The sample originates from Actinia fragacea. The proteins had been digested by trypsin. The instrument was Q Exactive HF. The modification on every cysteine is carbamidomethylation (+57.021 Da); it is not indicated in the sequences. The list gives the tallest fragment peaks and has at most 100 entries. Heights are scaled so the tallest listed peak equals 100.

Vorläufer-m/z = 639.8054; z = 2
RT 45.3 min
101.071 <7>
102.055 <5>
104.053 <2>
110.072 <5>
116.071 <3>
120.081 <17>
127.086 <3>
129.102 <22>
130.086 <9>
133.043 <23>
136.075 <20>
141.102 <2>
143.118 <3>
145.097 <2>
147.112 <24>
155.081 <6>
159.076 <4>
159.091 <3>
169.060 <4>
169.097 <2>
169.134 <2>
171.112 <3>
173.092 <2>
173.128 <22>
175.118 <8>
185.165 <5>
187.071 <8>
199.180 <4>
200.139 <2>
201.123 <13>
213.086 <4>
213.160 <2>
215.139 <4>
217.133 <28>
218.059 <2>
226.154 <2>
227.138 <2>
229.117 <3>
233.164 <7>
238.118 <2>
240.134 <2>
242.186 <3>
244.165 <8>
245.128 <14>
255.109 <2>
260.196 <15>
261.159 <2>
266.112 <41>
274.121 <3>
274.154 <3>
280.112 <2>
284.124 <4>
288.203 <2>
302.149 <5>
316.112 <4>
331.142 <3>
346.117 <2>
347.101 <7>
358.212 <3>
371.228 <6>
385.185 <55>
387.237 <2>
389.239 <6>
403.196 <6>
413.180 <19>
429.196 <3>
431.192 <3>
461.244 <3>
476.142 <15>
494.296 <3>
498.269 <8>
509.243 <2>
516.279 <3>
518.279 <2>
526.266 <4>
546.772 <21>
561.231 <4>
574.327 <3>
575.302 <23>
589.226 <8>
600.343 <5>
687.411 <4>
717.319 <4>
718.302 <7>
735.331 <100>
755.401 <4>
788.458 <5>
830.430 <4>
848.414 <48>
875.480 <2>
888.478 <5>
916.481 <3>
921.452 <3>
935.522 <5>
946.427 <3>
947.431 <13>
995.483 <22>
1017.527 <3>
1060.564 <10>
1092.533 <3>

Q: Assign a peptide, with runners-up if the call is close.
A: EGPFICGEELK (almost certain)

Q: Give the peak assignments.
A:
147.112: y_1
260.196: y_2
389.239: y_3
518.279: y_4
575.302: y_5
735.331: y_6
848.414: y_7
995.483: y_8
1092.533: y_9
546.772: y_9^2+
187.071: b_2
284.124: b_3
431.192: b_4
129.102: y_1-H2O
130.086: y_1-NH3
242.186: y_2-H2O
371.228: y_3-H2O
717.319: y_6-H2O
718.302: y_6-NH3
169.060: b_2-H2O
266.112: b_3-H2O
413.180: b_4-H2O
526.266: b_5-H2O
102.055: a_1
159.076: a_2
403.196: a_4
127.086: GP-CO internal
155.081: GP internal
217.133: PF-CO internal
218.059: CG internal
233.164: FI-CO internal
245.128: PF internal
261.159: FI internal
274.121: IC internal
302.149: GPF internal
316.112: GEE internal
331.142: ICG internal
347.101: CGE internal
358.212: PFI internal
429.196: GEEL internal
476.142: CGEE internal
120.081: imm(F)
133.043: imm(C(cam))

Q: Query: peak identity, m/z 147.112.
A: It is y_1 at m/z 147.112: the last residue (K), charge 1+.